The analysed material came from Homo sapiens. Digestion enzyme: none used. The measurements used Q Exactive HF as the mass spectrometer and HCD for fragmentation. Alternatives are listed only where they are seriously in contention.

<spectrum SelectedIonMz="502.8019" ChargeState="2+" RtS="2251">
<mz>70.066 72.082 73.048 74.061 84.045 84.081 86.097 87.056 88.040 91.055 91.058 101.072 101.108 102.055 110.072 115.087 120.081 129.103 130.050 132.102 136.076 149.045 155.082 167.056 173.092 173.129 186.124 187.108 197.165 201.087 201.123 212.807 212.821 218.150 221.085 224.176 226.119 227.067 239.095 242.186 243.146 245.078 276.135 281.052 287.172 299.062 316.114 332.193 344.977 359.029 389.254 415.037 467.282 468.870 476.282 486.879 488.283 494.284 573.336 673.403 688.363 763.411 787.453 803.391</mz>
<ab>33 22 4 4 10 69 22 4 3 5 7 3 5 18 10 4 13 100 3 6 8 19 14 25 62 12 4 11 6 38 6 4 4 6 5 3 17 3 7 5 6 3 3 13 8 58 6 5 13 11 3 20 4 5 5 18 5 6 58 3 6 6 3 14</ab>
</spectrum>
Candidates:
* KLFQGVNKA [0.90]
Modifications: none; Elemental formula: C46H77N13O12; Matched intensity: 23%; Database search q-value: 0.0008; From protein: GRB10-interacting GYF protein 2 (GIGYF2, Q6Y7W6); Location: 1123-1131; Measured neutral mass: 1003.589 Da; Order not fixed by the main ion series: K1-L2, G5-V6, K8-A9
Fragment ions: V immonium at 72.082, Q-NH3 immonium at 84.045, K-NH3 immonium at 84.081, L/I immonium at 86.097, N immonium at 87.056, Q immonium at 101.072, a1 at 101.108, F immonium at 120.081, y2-NH3 at 201.123, y2 at 218.150, b2-H2O at 224.176, b2 at 242.186, y3 at 332.193, b3 at 389.254, y5 at 488.283, precursor-NH3 2+ at 494.284, b6 at 673.403, y7 at 763.411, b7 at 787.453
Likely also present: AEDDPSRTL (2+, m/z 502.24): y1 at 132.102, b2 at 201.087, b3 at 316.114, y4 at 476.282, y5 at 573.336, y6 at 688.363, y7 at 803.391